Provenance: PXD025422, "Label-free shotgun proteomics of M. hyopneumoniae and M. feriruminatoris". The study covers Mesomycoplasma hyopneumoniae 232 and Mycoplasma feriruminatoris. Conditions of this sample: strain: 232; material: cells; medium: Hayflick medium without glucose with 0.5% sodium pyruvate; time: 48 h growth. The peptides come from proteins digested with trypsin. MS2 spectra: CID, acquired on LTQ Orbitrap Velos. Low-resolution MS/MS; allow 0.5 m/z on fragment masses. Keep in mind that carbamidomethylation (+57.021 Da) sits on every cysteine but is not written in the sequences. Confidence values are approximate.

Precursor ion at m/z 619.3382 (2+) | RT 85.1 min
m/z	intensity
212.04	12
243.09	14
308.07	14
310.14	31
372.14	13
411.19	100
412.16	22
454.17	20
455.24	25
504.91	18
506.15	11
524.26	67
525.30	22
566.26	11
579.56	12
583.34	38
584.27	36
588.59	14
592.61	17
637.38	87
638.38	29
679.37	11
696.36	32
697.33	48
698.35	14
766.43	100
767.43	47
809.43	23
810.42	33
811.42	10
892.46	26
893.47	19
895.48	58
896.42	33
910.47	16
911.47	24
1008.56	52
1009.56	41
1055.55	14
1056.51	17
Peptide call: QTLEELLTYK - 99%
Elemental formula: C56H92N12O19; Calculated mass: 1236.6602 Da; Precursor error: +1.4 ppm; Cleavages seen: 7 of 9; From protein: Membrane protein P80 (mhp363, Q600U1); Species: Mesomycoplasma hyopneumoniae; Order not shown by the fragments: Q1-T2, Y9-K10
Peaks accounted for: 212.04 b2-H2O, 310.14 y2, 411.19 y3, 412.16 y3 M+1, 454.17 b4-H2O, 455.24 b4-NH3, 504.91 y8^2, 524.26 y4, 525.30 y4 M+1, 637.38 y5, 638.38 y5 M+1, 696.36 b6-H2O, 697.33 b6-NH3, 698.35 b6-NH3 M+1, 766.43 y6, 767.43 y6 M+1, 809.43 b7-H2O, 810.42 b7-NH3, 811.42 b7-NH3 M+1, 895.48 y7, 896.42 y7 M+1, 910.47 b8-H2O, 911.47 b8-NH3, 1008.56 y8, 1009.56 y8 M+1